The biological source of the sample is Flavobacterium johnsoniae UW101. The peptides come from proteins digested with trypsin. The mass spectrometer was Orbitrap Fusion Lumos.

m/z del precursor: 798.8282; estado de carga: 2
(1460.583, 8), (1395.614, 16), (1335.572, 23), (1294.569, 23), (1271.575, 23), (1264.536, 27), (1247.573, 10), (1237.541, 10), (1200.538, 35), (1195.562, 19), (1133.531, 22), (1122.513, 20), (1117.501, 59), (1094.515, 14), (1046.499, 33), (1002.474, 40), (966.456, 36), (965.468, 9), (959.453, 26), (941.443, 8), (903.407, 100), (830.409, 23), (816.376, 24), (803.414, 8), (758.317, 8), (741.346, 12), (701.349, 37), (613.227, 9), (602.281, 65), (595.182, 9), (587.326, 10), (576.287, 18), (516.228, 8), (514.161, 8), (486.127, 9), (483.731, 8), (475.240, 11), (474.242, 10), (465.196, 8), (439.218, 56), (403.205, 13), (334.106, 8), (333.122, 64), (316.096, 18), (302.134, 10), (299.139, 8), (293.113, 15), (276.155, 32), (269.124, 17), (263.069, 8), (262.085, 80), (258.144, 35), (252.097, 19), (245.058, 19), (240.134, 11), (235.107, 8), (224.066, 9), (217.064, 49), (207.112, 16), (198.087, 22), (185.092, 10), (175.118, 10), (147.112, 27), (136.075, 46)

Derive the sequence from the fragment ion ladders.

Precursor m/z = 798.8282, charge = 2+, neutral mass = 1595.642 Da.

The y series goes from the C-terminus, and its starting value is water plus a proton (19.018):
y1 147.112: +128.094 = K
y2 276.155: +129.043 = E
y3 439.218: +163.063 = Y
y4 602.281: +163.063 = Y
y5 701.349: +99.068 = V
y6 816.376: +115.027 = D
y7 903.407: +87.031 = S
y8 1002.474: +99.067 = V
y9 1117.501: +115.027 = D
y10 1264.536: +147.035 = M(+15.99)
y11 1335.572: +71.036 = A
Beyond the last y ion, up to the whole peptide (MH+): 261.08 = perhaps C(+57.02) + T, or M(+15.99) + N (order unknown)

b ions in order from the N-terminus, measured from a proton (1.007):
b2 262.085: +261.078 = perhaps C(+57.02) + T, or M(+15.99) + N (order unknown)
b3 333.122: +71.037 = A
b5 595.182: +262.060 = perhaps D + M(+15.99) (order unknown)

These steps get as far as (261.078 Da)AM(+15.99)DVSDVYYEK, leaving the gaps open.

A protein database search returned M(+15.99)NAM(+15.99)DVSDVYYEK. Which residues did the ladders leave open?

M(+15.99)N accounts for the 261.078 gap (calc. 261.078).
Its calculated mass is 1595.648 Da, and the precursor gives 1595.642.

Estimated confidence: secure
Peak annotations:
147.112,y1
276.155,y2
439.218,y3
602.281,y4
701.349,y5
816.376,y6
903.407,y7
1002.474,y8
1117.501,y9
1264.536,y10
1335.572,y11
262.085,b2
333.122,b3
595.182,b5
258.144,y2-H2O
1200.538,y10-CH4SO
1271.575,y11-CH4SO
198.087,b2-CH4SO
245.058,b2-NH3
269.124,b3-CH4SO
316.096,b3-NH3
263.069,internal-M(+15.99)D
293.113,internal-YE
302.134,internal-DVS
334.106,internal-AM(+15.99)D
465.196,internal-SDVY
136.075,imm Y
Likely also present: TTTGDYEQDLAGGNR (2+), giving y1 175.118, y4 403.205, y5 474.242, y6 587.326, y8 830.409, y9 959.453, y10 1122.513, y11 1237.541, y12 1294.569, y13 1395.614